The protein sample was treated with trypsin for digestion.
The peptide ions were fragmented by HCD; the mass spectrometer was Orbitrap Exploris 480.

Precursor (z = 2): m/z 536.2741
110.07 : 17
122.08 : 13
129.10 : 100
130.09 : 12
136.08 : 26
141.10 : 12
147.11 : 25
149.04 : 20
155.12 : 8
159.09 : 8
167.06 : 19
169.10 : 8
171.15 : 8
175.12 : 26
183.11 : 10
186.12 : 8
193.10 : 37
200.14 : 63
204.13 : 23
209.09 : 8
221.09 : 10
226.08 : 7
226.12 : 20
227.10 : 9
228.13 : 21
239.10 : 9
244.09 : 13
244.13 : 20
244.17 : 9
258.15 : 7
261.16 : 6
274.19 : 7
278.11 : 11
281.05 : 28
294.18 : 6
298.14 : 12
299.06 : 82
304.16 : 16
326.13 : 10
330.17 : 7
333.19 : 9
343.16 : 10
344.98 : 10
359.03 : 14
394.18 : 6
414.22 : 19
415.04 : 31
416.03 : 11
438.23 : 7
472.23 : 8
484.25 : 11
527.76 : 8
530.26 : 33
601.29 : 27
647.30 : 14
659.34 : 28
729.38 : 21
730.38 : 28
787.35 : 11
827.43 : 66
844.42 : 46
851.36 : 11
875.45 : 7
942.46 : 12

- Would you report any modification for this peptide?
  No, none.

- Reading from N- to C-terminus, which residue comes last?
  R, that is, arginine.

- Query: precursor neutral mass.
  Subtract 1.00728 from the m/z and multiply the result by 2: 1070.534 Da.

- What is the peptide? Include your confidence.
  NIDKAPEER
P(correct): 99%

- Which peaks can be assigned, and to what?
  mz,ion
175.12,y1
200.14,a2
228.13,b2
298.14,internal APE
304.16,y2
326.13,b3-NH3
343.16,b3
527.76,prec-NH3++
530.26,y4
601.29,y5
729.38,y6
844.42,y7

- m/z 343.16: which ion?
  The ion b3 accounts for m/z 343.16: the first 3 residues (NID), charge 1+.

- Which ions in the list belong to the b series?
  b2 and b3.